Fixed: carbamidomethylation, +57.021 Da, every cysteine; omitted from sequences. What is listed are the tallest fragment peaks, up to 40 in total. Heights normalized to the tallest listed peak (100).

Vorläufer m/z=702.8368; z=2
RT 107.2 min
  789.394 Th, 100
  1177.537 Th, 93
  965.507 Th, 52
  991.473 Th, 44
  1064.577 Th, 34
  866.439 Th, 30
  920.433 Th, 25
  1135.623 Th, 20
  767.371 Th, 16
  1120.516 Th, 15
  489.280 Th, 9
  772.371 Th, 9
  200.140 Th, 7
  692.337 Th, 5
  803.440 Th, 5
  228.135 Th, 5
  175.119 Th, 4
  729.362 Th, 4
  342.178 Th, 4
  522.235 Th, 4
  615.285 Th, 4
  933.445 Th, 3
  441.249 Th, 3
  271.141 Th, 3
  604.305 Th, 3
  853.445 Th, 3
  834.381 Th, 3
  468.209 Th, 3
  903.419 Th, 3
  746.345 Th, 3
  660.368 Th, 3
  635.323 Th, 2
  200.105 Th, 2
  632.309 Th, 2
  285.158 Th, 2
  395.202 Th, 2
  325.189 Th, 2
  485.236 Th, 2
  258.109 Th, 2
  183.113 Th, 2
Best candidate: NLGEAMPGLTMDR (0.99)
Modifications: none | Precursor error: +3.8 ppm | Share of listed intensity explained: 61% | Bonds covered: 9 of 12 | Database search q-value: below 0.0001 | Source protein: pyridoxal 5'-phosphate synthase (glutamine hydrolyzing) (BN1205_060090, A0A125YYG1) | Order not fixed by the main ion series: N1-L2, T10-D12
Assignments: 175.12 is y1 +R; 522.24 is y4 +TMD; 635.32 is y5 +L; 692.34 is y6 +G; 789.39 is y7 +P; 395.20 is y7 2+; 920.43 is y8 +M; 991.47 is y9 +A; 1120.52 is y10 +E; 1177.54 is y11 +G; 228.14 is b2 +NL; 285.16 is b3 +G; 485.24 is b5 +EA; 772.37 is y7-NH3; 468.21 is b5-NH3; 200.14 is a2; 258.11 is int. GEA; 615.29 is int. PGLTMD

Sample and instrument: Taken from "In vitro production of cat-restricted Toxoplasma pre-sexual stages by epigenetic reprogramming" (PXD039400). Species in the dataset: Homo sapiens and Toxoplasma gondii RH. The sample: strain: RH AP2XII-1 mAID / AP2XI-2 mAID; material: infected human foreskin fibroblast cells; genotype: AP2XII-1 and AP2XI-2 conditional double knockdown (auxin-inducible degron); treatment: indole-3-acetic acid (AP2 depletion); time: 48 h; medium: DMEM with 10% fetal bovine serum. Digest: trypsin. Tandem mass spectra were obtained on Q Exactive HF.